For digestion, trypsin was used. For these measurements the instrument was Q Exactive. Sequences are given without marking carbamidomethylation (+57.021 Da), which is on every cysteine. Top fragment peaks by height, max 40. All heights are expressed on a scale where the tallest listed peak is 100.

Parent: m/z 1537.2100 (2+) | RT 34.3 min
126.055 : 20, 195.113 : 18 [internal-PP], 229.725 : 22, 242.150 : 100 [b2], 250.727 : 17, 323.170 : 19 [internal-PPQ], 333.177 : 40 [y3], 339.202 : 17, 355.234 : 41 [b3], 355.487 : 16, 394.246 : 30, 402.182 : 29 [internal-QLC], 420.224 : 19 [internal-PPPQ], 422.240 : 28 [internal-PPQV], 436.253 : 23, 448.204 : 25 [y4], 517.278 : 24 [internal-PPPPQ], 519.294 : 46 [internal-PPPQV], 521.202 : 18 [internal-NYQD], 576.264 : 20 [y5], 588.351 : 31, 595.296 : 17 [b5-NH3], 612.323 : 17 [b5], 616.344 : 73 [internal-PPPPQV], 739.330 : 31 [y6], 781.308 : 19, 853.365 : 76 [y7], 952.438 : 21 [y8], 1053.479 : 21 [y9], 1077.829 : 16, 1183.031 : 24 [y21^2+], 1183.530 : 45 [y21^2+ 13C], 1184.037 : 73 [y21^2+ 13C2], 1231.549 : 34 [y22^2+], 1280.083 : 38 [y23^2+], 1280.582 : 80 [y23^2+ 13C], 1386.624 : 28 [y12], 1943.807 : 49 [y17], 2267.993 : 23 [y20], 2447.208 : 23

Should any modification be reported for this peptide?
No, none to report.

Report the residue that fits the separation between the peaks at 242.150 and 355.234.
It works out to 113.084, which fits leucine or isoleucine (L/I) (residue mass 113.084).

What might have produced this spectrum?
IQLCPPPPQVPNACDMTTTVNYQDGEK
ID confidence: very high, 99%
Could also be: none in contention

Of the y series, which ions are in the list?
y3, y4, y5, y6, y7, y8, y9, y12, y17, y20, y21, y22 and y23.

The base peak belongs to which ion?
The identity of the m/z 242.150 peak is b2: the first 2 residues (IQ), charge 1+.

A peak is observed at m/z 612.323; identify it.
m/z 612.323 represents b5, namely the first 5 residues (IQLCP), charge 1+.